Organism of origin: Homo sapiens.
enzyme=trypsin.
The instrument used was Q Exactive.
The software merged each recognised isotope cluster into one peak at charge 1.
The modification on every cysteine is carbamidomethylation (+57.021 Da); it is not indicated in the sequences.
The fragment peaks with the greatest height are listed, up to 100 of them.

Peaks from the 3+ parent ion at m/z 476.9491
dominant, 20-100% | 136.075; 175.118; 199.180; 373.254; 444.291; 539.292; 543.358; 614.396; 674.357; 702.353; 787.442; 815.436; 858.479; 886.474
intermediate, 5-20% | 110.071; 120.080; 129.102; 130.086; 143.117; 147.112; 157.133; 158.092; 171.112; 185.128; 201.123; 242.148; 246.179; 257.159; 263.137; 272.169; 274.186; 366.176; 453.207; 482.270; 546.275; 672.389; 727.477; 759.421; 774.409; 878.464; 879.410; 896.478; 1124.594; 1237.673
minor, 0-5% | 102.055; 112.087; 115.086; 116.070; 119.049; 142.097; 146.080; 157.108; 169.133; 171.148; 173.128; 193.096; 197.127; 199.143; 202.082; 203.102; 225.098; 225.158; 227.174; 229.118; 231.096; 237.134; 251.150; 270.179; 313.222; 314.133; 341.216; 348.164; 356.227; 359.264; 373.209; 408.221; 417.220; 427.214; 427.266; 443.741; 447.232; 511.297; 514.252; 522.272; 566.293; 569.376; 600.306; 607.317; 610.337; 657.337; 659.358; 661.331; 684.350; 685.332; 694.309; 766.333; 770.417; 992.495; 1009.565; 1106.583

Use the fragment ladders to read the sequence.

Taking the precursor at m/z 476.9491 with its charge of 3+, we get a neutral mass of 1427.825 Da.

y series read C-terminus first; origin at water plus a proton (19.018):
y1 175.118: +156.100 = R
y2 274.186: +99.068 = V
y3 373.254: +99.068 = V
y4 444.291: +71.037 = A
y5 543.358: +99.067 = V
y6 614.396: +71.038 = A
y7 727.477: +113.081 = L/I
Last y ion to MH+: 701.36 = a gap, left open

b series | from N-terminus | start H+ (1.007):
b 482.270: +481.263 = a gap, left open
b 539.292: +57.022 = G
b 702.353: +163.061 = Y
b 815.436: +113.083 = L/I
b 886.474: +71.038 = A

These singly charged ions give only part of the sequence: [gap 481.263]GYLAVAVVR. I and L are not distinguished.

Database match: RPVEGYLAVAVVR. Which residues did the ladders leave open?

- RPVE: calculated 481.265, observed 481.263
Peptide mass: 1427.825 Da (calculated).

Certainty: confident
Interpreted peaks: {"b6": 702.353, "y4": 444.291, "y6": 614.396, "y5": 543.358, "a6": 674.357, "b8": 886.474, "b7": 815.436, "Y immonium": 136.075, "b5": 539.292, "a7": 787.442, "y1": 175.118, "y3": 373.254, "a8": 858.479, "internal AV": 171.112, "internal AV-CO": 143.117, "y2-NH3": 257.159, "y2": 274.186, "y7": 727.477, "internal LA-CO": 157.133, "internal AVA": 242.148, "internal VE-CO": 201.123, "b4": 482.270, "y1-NH3": 158.092, "internal LA": 185.128, "internal VAV": 270.179, "internal AVAV": 341.216, "a5": 511.297, "internal PV-CO": 169.133, "y3-NH3": 356.227, "internal PV": 197.127, "y1-H2O": 157.108, "internal VE": 229.118, "R-NH3 immonium": 112.087, "internal VV": 199.143, "y4-NH3": 427.266, "E immonium": 102.055, "b7²⁺": 408.221, "internal VV-CO": 171.148, "b6-NH3": 685.332, "b2-NH3": 237.134, "b8²⁺": 443.741}